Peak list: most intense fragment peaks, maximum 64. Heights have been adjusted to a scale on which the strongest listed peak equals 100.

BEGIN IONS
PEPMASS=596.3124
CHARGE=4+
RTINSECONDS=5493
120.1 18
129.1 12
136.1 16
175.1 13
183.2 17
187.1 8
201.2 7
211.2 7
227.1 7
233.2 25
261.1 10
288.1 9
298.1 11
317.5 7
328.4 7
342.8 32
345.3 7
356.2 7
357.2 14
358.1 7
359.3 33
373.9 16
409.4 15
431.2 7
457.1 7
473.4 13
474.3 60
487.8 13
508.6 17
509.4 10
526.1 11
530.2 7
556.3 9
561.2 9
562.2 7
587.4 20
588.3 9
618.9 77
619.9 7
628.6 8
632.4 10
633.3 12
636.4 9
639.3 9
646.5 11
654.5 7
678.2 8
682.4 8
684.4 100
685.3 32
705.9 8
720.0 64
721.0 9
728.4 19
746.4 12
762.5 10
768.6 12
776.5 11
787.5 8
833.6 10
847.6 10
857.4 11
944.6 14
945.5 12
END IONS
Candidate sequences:
1) AKHGLEAGPLFDMAPYPIN[Deamidated]AIR (prob. 98%)
Molecular formula: C109H168N28O30S; Theoretical neutral mass: 2381.2202 Da; Mass error: +0.1 ppm; Intensity explained: 55%; Order not fixed by the main ion series: A1-E6, A7-P9, F11-D12, M13-A14
Assigned peaks: {"120.1": "immonium F", "136.1": "immonium Y", "175.1": "y1", "288.1": "y2", "342.8": "y6++", "359.3": "y3", "431.2": "b9++", "474.3": "y4", "487.8": "b10++", "587.4": "y5", "588.3": "y5 isotope", "618.9": "b12++", "636.4": "b6", "684.4": "y6", "685.3": "y6 isotope", "720.0": "b14++", "746.4": "b8-H2O", "768.6": "b15++", "847.6": "y7", "944.6": "y8"}

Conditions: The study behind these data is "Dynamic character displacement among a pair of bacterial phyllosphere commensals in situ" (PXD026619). Species in the dataset: Rhizobium sp. Leaf68 and Sphingomonas sp. Leaf257. Digestion protease: trypsin. Mass spectrometer: Orbitrap Fusion. Fragmentation method: HCD. Low-resolution MS/MS; allow 0.5 m/z on fragment masses.